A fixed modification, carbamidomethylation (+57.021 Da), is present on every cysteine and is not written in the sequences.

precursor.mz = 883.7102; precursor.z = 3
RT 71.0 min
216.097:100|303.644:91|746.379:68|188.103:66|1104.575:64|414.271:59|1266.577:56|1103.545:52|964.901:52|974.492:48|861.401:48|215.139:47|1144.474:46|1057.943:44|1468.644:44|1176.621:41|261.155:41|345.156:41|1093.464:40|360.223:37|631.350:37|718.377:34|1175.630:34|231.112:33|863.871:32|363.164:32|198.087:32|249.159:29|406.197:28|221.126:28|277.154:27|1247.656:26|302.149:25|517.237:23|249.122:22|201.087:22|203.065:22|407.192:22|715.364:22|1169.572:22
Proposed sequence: NTFTAWSDEESDYEIDDRDVNK
Chance of being right: 99%
Monoisotopic mass: 2648.1150 Da
Precursor error: -2.4 ppm
Explained intensity: 63%
Backbone bonds with an ion: 15 of 21
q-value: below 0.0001
Protein: La-related protein 1 (LARP1, Q6PKG0)
Fragment ions: 216.097 b(2)+ | 746.379 y(6)+ | 188.103 a(2)+ | 1266.577 y(10)+ | 1103.545 y(9)+ | 964.901 y(16)++ | 974.492 y(8)+ | 861.401 y(7)+ | 1057.943 y(17)++ | 1468.644 y(12)+ | 261.155 y(2)+ | 345.156 b(3)-H2O+ | 1093.464 y(18)++ | 360.223 y(3)+ | 631.350 y(5)+ | 231.112 int. TF-H2O | 863.871 y(14)++ | 363.164 b(3)+ | 198.087 b(2)-H2O+ | 406.197 int. YEI | 221.126 int. TF-CO | 517.237 b(5)-H2O+ | 249.122 int. TF | 203.065 int. SD

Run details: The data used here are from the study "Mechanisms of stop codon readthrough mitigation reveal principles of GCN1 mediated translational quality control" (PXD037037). The study covers Caenorhabditis elegans and Homo sapiens. The proteins underwent trypsin digestion. The instrument was Q Exactive HF, and the fragmentation method was HCD.